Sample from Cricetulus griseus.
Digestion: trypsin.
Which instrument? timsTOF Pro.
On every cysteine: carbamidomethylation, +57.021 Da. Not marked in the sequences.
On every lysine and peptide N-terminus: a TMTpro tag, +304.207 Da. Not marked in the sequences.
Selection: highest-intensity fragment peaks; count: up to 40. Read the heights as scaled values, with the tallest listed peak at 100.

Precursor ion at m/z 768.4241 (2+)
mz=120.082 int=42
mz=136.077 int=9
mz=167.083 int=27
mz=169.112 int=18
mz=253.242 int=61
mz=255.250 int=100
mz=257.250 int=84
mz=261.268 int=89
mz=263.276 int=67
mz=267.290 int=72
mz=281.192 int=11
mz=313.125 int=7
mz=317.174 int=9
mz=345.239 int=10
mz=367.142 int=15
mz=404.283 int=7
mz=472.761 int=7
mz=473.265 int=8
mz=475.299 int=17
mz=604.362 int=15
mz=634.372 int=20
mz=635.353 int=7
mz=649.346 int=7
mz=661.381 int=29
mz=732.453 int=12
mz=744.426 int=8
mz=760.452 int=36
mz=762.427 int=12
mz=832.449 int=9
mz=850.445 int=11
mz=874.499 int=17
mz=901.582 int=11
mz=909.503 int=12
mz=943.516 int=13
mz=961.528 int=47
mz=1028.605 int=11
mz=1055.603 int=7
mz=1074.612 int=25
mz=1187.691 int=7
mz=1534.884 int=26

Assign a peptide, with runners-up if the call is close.
VAEGVNSLLQMA
Probability correct: 0.99

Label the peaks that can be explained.
404.283 is b1+; 604.362 is b3+; 661.381 is b4+; 732.453 is a5+; 760.452 is b5+; 874.499 is b6+; 943.516 is b7-H2O+; 961.528 is b7+; 1074.612 is b8+; 1187.691 is b9+

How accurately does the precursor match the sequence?
Calculated m/z 768.4248 implies an error of -0.9 ppm.

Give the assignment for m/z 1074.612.
m/z 1074.612, ion b8+, the first 8 residues (VAEGVNSL), charge 1+.